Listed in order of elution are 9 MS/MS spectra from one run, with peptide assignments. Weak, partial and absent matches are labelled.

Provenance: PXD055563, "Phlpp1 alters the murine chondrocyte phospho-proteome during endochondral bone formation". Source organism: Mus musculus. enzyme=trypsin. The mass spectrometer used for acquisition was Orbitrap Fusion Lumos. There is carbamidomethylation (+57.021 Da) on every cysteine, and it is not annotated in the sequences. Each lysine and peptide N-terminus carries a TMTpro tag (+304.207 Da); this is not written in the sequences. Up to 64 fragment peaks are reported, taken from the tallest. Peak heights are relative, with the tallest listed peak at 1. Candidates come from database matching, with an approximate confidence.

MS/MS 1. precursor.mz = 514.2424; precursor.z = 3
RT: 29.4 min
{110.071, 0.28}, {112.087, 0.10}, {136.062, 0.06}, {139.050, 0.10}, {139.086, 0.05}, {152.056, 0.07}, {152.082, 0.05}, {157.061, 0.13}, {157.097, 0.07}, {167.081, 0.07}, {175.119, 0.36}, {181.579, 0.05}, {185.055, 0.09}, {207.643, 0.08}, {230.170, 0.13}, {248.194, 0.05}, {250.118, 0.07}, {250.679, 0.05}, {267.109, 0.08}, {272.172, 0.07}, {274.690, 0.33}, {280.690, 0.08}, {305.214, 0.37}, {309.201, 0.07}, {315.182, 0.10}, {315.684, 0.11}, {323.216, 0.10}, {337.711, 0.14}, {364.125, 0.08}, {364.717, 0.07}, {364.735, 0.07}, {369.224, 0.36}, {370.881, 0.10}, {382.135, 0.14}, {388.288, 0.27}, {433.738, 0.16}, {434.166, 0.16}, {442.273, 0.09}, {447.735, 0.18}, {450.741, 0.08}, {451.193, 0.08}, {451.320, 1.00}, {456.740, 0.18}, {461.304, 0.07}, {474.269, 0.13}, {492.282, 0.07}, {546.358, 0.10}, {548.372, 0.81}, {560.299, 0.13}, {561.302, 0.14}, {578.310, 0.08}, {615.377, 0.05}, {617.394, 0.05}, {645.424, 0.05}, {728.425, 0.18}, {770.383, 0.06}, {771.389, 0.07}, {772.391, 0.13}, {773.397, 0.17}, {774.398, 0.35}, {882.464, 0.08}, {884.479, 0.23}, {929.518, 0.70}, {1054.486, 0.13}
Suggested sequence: no reliable match

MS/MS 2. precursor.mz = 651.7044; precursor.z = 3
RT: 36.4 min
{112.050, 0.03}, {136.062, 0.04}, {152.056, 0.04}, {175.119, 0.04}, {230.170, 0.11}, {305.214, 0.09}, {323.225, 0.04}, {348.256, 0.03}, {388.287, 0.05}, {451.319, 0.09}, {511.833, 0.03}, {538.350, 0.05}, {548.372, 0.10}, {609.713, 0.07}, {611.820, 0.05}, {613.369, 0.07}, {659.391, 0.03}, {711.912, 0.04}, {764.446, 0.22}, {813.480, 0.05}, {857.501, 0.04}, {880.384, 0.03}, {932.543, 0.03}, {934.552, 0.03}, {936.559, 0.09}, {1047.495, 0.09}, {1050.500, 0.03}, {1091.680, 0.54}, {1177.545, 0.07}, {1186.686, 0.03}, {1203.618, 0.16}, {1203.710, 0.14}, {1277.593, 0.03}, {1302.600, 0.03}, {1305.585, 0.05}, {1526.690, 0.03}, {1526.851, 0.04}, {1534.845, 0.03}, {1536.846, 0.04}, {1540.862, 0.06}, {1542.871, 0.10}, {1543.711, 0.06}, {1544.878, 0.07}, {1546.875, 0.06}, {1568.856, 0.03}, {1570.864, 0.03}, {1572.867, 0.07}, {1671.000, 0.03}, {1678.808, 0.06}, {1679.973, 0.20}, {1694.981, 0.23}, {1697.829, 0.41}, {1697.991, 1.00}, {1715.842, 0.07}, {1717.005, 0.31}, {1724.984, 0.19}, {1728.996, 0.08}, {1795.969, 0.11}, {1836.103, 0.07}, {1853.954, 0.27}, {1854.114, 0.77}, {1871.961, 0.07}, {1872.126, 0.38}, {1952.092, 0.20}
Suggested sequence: KRES[Phospho]PESK, probability 65%
Fragment assignments: 451.319 y1, 538.350 y2, 764.446 y4, 511.833 b3++, 1091.680 b4-H3PO4, 659.391 b6-H3PO4++, 305.214 intact tag

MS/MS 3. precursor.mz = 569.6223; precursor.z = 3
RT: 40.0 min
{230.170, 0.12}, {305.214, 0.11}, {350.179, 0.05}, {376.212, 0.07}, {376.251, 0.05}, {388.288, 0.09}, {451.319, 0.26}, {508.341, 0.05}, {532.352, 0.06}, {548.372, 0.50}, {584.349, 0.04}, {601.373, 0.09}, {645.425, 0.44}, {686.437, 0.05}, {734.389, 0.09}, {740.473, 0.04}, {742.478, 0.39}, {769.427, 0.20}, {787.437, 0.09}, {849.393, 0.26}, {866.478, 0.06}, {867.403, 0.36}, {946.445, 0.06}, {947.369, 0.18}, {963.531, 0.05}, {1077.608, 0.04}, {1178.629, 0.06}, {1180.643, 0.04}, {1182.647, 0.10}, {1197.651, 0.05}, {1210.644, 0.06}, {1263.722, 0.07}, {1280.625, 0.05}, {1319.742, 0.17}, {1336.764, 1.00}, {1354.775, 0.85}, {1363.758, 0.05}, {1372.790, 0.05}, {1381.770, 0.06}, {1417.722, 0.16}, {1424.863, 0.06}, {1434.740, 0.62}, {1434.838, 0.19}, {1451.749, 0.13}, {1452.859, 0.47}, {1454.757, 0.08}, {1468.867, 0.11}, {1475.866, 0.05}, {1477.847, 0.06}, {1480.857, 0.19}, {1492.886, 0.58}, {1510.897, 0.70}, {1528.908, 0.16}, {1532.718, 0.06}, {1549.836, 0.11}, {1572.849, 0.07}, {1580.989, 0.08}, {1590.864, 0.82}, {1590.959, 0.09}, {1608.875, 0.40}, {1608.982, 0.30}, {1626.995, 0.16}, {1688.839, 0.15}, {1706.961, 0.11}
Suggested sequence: not identified

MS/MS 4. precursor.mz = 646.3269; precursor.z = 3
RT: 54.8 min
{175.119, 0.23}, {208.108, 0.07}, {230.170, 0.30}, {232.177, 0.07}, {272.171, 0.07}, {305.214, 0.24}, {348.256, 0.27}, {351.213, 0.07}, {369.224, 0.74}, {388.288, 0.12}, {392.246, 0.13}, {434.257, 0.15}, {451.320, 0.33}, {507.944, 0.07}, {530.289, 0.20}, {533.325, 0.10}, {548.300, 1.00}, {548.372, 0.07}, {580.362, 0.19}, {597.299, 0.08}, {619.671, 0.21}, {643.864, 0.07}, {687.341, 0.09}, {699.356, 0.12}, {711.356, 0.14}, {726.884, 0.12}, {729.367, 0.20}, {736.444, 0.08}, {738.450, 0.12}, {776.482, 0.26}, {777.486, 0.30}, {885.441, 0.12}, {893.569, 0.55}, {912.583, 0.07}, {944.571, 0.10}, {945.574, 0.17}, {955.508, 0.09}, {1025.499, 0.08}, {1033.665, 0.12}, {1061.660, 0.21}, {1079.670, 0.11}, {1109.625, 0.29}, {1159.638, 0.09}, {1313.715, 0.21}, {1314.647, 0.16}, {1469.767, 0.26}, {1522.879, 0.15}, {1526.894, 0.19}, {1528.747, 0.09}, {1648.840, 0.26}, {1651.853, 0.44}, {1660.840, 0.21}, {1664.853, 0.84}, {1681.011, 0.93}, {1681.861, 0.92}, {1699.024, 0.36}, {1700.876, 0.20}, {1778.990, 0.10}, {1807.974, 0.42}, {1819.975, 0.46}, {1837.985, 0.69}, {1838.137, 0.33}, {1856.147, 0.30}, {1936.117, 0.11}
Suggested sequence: not identified

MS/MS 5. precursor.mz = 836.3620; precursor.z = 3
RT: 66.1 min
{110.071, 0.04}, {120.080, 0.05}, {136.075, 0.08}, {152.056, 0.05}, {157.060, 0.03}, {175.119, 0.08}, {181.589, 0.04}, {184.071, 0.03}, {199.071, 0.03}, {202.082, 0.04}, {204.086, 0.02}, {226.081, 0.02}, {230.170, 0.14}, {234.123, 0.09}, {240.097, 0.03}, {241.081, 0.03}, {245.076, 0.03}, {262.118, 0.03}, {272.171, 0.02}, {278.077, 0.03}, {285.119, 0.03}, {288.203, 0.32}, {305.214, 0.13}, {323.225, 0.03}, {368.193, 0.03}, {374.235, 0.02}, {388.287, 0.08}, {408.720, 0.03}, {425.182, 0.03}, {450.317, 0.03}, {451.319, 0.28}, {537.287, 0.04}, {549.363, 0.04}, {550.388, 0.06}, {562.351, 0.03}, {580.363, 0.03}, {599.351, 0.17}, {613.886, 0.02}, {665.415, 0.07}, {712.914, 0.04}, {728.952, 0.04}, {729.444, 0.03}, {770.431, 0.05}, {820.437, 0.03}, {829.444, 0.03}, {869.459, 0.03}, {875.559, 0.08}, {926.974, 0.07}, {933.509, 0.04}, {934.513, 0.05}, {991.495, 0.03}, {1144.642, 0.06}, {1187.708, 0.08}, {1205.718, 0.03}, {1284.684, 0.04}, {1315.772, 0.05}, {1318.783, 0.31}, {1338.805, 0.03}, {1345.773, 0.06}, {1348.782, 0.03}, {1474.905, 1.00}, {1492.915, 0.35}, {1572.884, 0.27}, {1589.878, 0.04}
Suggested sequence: unknown

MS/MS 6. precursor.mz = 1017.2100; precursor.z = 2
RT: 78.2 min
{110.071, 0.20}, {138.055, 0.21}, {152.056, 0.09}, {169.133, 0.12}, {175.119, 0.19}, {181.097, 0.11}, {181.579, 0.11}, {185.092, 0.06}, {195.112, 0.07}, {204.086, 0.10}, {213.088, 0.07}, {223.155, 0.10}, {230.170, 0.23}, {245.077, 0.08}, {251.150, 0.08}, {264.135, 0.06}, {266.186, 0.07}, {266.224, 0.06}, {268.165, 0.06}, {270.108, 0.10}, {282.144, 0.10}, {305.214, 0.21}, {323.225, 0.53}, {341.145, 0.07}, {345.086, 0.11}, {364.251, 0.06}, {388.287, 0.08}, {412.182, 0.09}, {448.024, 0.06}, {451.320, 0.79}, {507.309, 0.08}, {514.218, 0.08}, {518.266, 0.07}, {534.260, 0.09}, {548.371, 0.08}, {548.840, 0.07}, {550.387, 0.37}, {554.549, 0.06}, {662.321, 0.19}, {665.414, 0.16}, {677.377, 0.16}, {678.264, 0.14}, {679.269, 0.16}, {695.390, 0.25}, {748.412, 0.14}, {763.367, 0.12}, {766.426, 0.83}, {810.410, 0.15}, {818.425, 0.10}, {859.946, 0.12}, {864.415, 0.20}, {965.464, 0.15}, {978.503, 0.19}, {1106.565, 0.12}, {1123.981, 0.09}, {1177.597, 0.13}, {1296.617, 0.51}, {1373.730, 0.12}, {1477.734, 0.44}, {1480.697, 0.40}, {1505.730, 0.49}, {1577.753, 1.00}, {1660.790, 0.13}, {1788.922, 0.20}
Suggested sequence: no reliable match

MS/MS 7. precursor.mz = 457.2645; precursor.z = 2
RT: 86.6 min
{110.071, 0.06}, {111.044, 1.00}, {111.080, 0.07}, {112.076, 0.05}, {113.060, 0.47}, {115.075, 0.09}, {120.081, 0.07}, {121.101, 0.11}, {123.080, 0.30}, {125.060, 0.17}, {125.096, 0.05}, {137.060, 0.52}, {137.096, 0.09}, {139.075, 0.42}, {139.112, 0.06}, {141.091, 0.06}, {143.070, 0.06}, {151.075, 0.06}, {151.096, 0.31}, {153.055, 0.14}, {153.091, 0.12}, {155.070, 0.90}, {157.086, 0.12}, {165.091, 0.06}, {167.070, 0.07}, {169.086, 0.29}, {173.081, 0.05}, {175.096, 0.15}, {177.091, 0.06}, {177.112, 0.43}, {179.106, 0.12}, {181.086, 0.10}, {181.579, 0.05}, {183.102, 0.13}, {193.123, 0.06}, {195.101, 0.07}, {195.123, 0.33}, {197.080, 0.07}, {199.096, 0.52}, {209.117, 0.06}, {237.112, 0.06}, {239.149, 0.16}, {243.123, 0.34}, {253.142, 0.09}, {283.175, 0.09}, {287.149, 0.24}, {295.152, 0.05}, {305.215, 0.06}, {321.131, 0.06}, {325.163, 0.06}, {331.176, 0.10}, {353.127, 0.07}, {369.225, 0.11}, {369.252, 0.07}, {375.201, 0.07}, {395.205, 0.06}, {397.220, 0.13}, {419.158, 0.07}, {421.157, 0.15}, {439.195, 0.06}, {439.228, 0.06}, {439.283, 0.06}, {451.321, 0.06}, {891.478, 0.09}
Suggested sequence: unidentified

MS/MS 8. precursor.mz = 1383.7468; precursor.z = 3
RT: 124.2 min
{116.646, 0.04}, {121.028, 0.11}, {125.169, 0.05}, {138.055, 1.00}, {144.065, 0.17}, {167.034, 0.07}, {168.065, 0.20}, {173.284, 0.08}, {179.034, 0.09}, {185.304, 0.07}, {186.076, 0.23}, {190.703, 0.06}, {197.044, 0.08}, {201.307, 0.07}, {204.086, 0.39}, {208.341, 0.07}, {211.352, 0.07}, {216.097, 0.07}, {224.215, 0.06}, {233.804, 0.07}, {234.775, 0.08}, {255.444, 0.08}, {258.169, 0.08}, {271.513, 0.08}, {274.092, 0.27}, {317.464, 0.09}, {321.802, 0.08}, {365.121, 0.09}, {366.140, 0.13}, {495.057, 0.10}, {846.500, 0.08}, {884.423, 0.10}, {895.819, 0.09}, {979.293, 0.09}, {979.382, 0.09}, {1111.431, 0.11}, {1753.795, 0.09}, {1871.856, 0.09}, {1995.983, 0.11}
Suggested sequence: unidentified

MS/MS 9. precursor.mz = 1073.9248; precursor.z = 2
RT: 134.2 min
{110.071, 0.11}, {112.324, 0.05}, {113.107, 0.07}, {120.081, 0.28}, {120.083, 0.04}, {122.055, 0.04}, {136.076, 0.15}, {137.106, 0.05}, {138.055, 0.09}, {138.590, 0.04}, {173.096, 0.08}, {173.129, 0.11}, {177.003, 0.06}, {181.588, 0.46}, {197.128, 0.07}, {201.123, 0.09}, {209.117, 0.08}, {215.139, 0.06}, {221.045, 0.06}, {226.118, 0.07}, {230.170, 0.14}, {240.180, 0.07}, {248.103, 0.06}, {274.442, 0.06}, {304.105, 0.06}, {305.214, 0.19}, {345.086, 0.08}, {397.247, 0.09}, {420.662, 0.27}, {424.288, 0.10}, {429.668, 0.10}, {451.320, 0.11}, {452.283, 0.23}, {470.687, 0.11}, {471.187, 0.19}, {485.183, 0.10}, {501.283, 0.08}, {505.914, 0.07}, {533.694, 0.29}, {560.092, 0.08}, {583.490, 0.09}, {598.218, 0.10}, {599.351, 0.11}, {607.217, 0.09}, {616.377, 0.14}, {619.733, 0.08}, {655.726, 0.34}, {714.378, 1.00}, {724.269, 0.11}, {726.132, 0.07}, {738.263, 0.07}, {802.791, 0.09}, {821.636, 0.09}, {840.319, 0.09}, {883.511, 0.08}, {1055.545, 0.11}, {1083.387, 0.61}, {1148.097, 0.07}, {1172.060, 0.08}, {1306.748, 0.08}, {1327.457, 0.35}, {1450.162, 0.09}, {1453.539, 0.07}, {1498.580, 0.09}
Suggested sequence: unassigned